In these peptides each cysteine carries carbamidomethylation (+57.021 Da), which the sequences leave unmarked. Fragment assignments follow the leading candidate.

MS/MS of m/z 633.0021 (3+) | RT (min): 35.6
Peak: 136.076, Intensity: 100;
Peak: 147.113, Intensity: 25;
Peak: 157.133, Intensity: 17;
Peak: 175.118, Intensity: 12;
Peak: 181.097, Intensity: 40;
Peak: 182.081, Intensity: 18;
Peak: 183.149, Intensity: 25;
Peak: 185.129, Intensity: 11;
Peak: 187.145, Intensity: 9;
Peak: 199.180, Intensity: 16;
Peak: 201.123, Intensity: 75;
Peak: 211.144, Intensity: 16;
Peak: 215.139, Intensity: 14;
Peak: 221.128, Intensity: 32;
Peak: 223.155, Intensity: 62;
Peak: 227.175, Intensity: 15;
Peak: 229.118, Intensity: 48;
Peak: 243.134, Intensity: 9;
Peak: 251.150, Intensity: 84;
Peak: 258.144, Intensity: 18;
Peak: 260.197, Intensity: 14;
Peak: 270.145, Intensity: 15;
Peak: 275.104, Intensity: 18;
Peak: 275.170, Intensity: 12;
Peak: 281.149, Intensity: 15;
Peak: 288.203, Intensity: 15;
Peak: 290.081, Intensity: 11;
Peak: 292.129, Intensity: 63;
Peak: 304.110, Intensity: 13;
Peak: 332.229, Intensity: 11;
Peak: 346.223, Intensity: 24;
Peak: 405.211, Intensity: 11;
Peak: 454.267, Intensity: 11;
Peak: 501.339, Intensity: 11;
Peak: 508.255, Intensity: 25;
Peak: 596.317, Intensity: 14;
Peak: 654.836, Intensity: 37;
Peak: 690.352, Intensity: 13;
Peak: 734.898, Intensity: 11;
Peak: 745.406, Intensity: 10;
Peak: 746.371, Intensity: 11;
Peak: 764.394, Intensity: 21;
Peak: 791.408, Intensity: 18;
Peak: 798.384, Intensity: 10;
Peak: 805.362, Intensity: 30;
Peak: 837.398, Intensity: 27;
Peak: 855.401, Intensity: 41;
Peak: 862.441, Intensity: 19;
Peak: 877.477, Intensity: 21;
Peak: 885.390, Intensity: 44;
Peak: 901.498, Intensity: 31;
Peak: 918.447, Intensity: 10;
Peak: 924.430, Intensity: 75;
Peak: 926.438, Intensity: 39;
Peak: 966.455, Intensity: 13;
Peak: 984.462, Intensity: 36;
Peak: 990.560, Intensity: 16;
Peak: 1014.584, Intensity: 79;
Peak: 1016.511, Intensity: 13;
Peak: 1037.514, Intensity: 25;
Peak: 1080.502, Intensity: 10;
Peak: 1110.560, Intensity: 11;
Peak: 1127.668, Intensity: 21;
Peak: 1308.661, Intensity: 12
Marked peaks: 136.076 immonium Y | 147.113 y1 | 270.145 APT internal | 275.104 b2-NH3 | 292.129 b2 | 332.229 y3 | 405.211 b3 | 454.267 PTALA internal | 654.836 y13++ | 690.352 y14++ | 791.408 y8-CH4SO | 798.384 y7 | 837.398 y8-H2O | 855.401 y8 | 862.441 y9-CH4SO | 926.438 y9 | 1110.560 y11 | 1308.661 y13
Top candidate: YQILAPTALAGGFM[Oxidation]DGKK
Confidence in the match: 0.99
Elemental formula: C86H137N21O25S | Precursor error: +1.6 ppm | Share of listed intensity explained: 29% | Bond coverage: 10 of 17 | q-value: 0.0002 | Protein match: Myosin motor domain-containing protein (pdam_00004233, A0A3M6UH47) | Location: 709-726 | Order taken from the database: Y1-Q2, P6-T7, A8-L9, G12-D15, G16-K17
Probably mixed in: HLLGVEDLLQK, charge 2, m/z 632.87; its peaks: 251.150 b2 | 275.170 y2 | 501.339 y4 | 745.406 y6 | 764.394 b7 | 877.477 b8 | 901.498 y8 | 990.560 b9 | 1014.584 y9 | 1127.668 y10

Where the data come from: The sample comes from Pocillopora acuta. Conditions of this sample: material: whole larvae (pool of 10); time: stage 4 settler. The peptides result from digestion with trypsin. Tandem mass spectra were obtained on Q Exactive HF by means of HCD fragmentation.